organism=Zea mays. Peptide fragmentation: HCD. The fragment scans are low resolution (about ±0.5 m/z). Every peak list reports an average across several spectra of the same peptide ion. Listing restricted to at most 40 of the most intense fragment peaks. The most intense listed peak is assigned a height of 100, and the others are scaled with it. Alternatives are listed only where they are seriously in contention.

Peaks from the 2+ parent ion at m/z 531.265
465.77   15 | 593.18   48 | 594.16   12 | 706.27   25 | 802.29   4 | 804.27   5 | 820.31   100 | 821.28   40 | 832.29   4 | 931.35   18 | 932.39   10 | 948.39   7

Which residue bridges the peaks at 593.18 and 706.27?
The residue matching the gap of 113.09 is leucine or isoleucine (L/I), residue mass 113.08.

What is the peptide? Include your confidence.
LQNLSSDER [very high, 99%]

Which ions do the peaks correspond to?
mz,ion
593.18,y5
706.27,y6
820.31,y7
948.39,y8
802.29,y7-H2O
931.35,y8-NH3
465.77,y8-H2O^2
594.16,y5 isotope
821.28,y7 isotope
932.39,y8-NH3 isotope

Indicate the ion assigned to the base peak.
mz=820.31; ion=y7; description=the last 7 residues (NLSSDER), charge 1+